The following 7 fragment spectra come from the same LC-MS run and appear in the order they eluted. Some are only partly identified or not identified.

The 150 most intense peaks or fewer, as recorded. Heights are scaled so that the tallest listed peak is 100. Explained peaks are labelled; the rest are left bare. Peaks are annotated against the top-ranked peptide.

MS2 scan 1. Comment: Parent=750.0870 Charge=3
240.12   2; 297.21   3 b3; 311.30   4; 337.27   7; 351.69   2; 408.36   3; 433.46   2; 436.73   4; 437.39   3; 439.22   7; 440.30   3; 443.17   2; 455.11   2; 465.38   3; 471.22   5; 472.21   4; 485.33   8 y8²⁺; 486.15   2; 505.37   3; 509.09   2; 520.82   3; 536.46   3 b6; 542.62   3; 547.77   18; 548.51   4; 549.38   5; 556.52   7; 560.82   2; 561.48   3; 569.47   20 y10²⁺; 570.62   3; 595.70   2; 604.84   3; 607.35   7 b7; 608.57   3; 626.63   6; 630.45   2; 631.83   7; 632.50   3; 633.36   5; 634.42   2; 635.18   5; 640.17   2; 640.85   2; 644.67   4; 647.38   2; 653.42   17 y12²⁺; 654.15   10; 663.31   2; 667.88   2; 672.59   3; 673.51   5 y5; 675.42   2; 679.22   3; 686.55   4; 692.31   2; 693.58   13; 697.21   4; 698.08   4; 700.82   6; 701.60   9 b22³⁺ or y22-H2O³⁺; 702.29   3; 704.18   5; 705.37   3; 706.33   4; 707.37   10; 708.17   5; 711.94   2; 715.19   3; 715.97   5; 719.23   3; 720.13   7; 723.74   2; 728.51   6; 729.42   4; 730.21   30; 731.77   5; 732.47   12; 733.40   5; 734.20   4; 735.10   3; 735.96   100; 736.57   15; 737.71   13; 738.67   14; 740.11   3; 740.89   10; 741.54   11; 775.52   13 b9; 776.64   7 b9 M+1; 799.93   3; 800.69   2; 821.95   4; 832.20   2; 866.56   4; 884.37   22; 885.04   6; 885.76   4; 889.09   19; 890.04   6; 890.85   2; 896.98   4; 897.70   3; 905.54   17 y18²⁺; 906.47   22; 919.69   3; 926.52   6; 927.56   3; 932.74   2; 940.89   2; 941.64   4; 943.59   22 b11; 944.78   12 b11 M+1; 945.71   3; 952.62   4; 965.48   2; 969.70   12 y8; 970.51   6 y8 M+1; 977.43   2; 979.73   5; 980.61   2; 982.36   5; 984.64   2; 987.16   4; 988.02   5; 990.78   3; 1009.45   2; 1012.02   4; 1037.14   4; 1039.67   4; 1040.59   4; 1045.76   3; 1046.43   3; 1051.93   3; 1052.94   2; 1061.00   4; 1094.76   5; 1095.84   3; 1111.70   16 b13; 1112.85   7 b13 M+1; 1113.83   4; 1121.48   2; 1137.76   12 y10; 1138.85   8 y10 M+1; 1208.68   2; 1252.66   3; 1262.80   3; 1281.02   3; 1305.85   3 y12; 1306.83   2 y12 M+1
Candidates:
  KPAAAPAPAPAPAPAPAKPK[+43.0058]EEK (prob. 75%)
  KPAAAPAPAPAPAPAPAK[+43.0058]PKEEK (prob. 10%)
  anything else (prob. 15%)
These differ only in where the modification sits.
Protein match: Myosin light chain 1/3, skeletal muscle isoform (Myl1, P05977)

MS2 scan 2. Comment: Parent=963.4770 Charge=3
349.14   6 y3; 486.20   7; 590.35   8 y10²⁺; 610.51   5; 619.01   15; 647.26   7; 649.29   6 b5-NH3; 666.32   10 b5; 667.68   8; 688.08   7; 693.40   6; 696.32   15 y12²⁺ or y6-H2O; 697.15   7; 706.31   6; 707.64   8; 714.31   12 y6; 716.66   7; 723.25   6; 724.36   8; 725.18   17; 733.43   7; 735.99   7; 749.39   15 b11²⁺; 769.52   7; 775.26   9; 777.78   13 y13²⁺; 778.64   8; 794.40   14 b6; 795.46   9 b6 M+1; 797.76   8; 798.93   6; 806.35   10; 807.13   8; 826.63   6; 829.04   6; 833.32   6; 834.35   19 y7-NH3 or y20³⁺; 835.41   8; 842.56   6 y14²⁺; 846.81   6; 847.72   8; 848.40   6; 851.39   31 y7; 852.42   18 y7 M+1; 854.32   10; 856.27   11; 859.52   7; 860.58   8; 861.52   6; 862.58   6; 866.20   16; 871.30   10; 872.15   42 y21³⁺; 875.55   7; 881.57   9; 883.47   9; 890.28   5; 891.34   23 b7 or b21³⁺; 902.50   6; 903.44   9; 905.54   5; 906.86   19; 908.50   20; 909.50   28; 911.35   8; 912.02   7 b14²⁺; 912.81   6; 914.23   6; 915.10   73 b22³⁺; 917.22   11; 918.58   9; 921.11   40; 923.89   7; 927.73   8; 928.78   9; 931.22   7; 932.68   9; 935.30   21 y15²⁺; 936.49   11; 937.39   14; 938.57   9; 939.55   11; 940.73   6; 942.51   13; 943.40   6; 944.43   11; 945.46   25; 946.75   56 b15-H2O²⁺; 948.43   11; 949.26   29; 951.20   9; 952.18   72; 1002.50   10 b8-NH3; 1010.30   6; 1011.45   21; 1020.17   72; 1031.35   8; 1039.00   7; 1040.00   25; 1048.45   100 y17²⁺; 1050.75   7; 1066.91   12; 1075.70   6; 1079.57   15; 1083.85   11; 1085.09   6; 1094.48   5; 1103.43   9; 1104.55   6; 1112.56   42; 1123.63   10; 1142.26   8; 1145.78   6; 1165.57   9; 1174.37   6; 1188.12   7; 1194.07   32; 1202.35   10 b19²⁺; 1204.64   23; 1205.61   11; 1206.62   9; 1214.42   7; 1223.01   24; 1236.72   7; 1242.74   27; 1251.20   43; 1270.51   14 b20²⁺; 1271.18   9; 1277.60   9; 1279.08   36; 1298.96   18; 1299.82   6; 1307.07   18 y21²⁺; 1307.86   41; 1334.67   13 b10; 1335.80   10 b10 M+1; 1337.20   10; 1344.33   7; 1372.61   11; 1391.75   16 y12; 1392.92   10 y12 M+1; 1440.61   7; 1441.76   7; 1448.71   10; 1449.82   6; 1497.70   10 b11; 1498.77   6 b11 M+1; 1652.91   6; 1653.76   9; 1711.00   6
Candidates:
  FKLNYKPQE[+57.0215]EYPDLSKHNNHMAK (prob. 45%)
  FKLNYKPQEE[+57.0215]YPDLSKHNNHMAK (prob. 25%)
  anything else (prob. 30%)
These differ only in where the modification sits.

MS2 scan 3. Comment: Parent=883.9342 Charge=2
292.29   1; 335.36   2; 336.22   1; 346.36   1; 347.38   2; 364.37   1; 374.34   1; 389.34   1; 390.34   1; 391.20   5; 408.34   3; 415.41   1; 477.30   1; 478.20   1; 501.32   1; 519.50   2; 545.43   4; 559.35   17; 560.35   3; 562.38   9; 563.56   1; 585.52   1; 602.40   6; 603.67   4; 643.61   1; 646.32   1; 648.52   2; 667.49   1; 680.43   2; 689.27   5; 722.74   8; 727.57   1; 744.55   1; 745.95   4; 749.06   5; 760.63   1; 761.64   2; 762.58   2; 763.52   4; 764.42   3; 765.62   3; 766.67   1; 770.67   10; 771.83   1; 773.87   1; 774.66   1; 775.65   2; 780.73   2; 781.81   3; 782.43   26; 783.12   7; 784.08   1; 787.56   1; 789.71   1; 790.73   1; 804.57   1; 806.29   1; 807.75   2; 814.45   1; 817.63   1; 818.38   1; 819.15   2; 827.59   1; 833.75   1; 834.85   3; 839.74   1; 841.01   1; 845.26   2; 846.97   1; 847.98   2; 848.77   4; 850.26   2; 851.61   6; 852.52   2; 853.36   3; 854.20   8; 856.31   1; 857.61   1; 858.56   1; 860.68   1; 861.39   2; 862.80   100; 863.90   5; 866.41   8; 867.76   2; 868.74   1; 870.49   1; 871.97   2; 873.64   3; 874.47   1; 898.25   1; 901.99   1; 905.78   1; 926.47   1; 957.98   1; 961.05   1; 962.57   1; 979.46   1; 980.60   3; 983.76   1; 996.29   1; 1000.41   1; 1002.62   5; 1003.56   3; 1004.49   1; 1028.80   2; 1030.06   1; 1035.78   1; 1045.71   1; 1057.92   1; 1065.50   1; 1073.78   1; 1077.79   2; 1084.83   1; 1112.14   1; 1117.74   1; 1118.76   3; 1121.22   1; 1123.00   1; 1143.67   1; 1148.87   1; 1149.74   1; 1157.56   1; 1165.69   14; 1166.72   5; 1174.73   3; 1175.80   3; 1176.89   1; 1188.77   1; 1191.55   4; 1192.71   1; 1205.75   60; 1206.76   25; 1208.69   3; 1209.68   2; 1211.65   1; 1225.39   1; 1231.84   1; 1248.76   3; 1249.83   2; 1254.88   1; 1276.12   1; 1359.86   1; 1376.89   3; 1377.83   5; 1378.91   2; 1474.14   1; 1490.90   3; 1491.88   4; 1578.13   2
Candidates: no reliable match

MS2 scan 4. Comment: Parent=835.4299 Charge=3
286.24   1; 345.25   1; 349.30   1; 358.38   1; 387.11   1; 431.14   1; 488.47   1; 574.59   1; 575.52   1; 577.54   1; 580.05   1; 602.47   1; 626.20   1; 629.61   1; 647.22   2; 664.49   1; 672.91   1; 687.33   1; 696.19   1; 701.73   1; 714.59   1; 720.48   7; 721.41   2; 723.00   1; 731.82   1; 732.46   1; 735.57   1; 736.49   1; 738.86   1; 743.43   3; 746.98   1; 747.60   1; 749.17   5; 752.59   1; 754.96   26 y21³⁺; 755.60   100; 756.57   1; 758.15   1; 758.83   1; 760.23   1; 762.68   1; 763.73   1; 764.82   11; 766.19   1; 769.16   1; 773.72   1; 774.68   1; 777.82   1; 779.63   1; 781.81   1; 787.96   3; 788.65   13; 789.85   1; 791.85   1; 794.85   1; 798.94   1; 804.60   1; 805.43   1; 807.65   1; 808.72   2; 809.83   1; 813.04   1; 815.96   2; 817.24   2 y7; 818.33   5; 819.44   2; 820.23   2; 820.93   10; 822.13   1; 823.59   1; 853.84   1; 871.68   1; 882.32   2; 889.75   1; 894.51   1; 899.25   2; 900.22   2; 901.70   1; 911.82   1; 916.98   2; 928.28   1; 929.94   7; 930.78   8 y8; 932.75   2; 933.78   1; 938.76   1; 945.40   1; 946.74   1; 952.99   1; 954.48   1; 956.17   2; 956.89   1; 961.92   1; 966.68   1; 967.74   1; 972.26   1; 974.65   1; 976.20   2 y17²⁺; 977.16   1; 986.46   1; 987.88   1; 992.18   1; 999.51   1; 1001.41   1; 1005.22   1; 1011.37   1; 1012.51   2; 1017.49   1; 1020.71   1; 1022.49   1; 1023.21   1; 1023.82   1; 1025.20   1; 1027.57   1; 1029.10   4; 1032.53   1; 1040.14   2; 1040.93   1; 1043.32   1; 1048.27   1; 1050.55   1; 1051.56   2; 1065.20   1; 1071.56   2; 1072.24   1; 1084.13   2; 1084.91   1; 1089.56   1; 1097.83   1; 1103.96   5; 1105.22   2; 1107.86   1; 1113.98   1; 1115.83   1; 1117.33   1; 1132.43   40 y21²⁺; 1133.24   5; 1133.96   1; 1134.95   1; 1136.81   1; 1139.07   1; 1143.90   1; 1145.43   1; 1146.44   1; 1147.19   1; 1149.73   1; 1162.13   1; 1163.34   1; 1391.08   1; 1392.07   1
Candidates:
  AAVPSGASTGIYE[+57.0215]ALELRDGDKAR (prob. 10%)
  AAVPSGASTGIYEALE[+57.0215]LRDGDKAR (prob. 10%)
  AAVPSGASTGIYEALELRDGDK[+57.0215]AR (prob. 10%)
  AAVPSGASTGIYEALELRD[+57.0215]GDKAR (prob. 5%)
  anything else (prob. 65%)
These differ only in where the modification sits.

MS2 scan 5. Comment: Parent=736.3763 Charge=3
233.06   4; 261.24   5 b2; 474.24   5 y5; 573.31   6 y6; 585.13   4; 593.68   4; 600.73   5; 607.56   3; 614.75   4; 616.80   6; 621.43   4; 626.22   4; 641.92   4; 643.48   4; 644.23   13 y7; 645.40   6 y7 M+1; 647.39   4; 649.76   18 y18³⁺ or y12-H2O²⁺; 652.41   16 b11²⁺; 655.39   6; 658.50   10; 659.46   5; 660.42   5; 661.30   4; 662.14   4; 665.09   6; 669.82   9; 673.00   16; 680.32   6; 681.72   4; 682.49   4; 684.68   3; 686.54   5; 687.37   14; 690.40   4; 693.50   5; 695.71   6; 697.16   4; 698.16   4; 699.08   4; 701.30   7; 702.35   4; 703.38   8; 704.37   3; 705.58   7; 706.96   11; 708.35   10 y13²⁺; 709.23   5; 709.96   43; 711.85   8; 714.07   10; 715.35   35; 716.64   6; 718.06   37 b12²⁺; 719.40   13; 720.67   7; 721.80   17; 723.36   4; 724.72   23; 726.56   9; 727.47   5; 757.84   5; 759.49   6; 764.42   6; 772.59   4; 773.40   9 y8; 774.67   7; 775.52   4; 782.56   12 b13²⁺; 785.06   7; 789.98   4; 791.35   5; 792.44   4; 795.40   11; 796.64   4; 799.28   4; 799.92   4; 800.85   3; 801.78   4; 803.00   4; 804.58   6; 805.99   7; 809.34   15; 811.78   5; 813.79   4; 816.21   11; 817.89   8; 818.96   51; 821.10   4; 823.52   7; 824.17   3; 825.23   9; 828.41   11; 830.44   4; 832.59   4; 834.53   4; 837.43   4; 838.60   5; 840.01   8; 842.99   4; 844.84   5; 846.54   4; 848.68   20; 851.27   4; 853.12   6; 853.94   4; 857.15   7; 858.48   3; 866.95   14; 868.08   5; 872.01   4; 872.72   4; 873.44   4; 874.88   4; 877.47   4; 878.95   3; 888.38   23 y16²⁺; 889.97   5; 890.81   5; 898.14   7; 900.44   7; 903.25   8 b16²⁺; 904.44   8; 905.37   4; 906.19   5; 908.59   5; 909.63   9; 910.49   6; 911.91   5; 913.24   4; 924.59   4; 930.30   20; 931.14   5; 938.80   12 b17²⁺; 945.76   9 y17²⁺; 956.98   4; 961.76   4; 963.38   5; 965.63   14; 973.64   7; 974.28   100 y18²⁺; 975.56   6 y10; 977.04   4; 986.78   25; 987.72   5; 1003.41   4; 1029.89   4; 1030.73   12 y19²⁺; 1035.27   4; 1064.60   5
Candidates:
  FLGDEETVRK[+57.0215]AMEAVAAQGK (prob. 50%)
  FLGDEE[+57.0215]TVRKAMEAVAAQGK (prob. 15%)
  FLGDE[+57.0215]ETVRKAMEAVAAQGK (prob. 5%)
  anything else (prob. 30%)
These differ only in where the modification sits.

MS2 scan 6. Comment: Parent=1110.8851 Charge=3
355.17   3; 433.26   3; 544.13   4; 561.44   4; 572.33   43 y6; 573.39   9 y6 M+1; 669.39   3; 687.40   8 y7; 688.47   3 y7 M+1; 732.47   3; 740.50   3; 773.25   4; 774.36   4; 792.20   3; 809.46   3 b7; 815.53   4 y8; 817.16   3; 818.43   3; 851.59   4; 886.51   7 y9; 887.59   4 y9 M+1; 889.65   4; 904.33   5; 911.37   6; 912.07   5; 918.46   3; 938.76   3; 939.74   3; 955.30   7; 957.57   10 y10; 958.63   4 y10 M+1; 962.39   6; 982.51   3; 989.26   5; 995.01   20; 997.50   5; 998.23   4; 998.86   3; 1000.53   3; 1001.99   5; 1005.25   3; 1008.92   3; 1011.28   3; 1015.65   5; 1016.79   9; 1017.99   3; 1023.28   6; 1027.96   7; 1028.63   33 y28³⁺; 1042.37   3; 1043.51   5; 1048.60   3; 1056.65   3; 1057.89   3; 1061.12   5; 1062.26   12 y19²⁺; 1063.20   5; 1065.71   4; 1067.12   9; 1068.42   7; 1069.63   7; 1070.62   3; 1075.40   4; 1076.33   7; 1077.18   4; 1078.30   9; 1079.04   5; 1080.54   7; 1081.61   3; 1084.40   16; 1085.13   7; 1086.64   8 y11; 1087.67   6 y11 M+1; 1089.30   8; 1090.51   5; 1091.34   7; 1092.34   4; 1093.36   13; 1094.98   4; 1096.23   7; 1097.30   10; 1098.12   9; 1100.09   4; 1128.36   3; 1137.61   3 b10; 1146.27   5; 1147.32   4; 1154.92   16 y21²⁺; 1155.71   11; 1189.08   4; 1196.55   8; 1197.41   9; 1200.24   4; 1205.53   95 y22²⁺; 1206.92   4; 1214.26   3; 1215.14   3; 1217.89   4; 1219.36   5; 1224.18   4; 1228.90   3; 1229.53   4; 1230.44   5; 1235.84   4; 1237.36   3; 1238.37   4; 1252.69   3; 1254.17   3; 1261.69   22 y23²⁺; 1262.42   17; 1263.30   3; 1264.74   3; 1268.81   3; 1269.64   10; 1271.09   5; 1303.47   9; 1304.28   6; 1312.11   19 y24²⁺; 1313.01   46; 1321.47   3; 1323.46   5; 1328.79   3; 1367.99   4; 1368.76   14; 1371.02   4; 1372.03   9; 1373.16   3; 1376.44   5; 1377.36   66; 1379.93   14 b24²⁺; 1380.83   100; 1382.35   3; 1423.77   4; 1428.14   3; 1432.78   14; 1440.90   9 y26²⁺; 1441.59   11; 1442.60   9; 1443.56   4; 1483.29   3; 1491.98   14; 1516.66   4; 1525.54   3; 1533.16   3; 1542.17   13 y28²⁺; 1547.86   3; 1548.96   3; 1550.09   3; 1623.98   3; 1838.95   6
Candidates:
  TFTTQETITNAETAKEW[+31.9898]FLEAAKDPSAVAK (prob. 85%)
  anything else (prob. 15%)
Formula: C147H228N36O52
Monoisotopic mass: 3329.6303 Da
Matched intensity: 28%
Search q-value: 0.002

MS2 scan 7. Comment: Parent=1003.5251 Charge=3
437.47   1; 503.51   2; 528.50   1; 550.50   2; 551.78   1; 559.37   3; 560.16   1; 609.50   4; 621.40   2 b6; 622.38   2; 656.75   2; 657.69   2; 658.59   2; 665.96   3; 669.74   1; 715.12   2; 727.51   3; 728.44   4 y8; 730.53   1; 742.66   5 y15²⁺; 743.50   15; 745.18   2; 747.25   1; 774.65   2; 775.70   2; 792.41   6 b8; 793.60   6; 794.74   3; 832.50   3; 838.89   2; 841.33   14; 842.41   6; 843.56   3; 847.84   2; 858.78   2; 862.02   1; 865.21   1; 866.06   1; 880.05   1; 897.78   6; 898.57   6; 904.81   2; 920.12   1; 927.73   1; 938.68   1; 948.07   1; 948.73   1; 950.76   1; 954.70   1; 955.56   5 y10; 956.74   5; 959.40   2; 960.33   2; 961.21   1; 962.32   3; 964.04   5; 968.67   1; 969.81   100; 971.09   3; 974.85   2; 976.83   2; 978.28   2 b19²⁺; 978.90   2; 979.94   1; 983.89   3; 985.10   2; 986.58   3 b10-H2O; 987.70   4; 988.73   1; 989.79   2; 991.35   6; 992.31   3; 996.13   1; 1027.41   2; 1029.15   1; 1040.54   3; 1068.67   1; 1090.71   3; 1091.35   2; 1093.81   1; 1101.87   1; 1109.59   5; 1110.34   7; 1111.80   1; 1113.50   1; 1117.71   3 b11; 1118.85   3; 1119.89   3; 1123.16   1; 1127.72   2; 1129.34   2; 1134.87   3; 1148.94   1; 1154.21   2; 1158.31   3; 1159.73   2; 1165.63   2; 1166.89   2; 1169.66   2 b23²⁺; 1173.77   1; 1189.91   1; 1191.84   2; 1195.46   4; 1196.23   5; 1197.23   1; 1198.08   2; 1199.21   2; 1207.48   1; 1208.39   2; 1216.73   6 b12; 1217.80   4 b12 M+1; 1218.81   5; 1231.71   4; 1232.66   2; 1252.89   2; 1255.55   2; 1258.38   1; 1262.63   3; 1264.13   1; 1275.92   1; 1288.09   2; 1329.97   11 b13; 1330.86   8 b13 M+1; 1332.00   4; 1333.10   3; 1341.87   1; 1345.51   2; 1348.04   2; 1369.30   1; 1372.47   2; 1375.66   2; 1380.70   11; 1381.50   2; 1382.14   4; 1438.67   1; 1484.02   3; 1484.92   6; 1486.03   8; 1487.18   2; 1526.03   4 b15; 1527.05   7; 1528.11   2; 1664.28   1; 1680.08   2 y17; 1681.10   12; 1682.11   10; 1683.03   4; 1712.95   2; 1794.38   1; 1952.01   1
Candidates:
  HIADLAGNPDLVLPVPAFNVINGGSHAGN[+0.9840]K (prob. 70%)
  HIADLAGNPDLVLPVPAFNVIN[+0.9840]GGSHAGNK (prob. 20%)
These differ only in where the modification sits.
Protein match: Beta-enolase (Eno3, P21550)

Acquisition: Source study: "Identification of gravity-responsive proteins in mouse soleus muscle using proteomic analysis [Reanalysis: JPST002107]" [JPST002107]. Sample from Mus musculus. Conditions of this sample: strain: C57BL/6J; material: soleus muscle; treatment: hypergravity. Protease for the digest: trypsin. Spectra were acquired on LTQ Orbitrap Elite. Expect fragment mass errors of up to 0.5 m/z.